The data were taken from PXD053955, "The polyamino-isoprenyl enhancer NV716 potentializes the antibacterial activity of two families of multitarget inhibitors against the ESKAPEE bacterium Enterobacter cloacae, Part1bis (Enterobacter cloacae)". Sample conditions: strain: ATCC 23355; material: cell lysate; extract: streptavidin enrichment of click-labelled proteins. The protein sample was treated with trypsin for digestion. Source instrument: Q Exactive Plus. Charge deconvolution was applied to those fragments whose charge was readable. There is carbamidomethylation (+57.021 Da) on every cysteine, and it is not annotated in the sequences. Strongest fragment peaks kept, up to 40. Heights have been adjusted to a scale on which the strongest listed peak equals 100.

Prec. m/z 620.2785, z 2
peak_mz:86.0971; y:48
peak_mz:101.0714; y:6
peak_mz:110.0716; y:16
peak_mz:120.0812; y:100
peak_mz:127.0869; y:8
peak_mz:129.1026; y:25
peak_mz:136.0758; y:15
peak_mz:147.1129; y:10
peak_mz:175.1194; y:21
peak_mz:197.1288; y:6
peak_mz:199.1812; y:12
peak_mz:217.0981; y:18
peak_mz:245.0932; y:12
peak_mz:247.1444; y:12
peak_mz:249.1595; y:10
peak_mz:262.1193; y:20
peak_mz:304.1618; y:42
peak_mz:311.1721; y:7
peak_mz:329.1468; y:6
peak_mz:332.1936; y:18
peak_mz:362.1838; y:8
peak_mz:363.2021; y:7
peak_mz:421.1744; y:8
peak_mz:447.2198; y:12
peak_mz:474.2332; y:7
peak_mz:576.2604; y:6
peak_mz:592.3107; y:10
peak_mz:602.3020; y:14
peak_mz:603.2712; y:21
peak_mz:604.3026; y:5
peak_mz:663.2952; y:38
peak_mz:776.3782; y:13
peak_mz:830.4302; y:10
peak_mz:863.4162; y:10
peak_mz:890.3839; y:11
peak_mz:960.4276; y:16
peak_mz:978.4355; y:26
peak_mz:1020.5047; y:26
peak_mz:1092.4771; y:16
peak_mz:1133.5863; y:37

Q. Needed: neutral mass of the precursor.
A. It comes to 1238.542 Da, via (m/z − 1.00728) × 2.

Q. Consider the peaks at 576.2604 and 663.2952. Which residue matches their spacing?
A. The spacing comes out at 87.0348. That corresponds to serine (S), residue mass 87.0320.

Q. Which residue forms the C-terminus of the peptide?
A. It is lysine (K).

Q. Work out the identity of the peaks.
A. y1 +K = 147.1129; y3 +GQ = 332.1936; y4 +D = 447.2198; y5 +E = 576.2604; y6 +S = 663.2952; y7 +L = 776.3782; y8 +S = 863.4162; y9 +S[Formyl] = 978.4355; y10 +N = 1092.4771; b2 +FN = 262.1193; y1-H2O = 129.1026; y9-H2O = 960.4276; b2-NH3 = 245.0932; imm. L/I = 86.0971; imm. Q = 101.0714; imm. F = 120.0812

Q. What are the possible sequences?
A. FNS[Formyl]SLSEDGQK - 0.85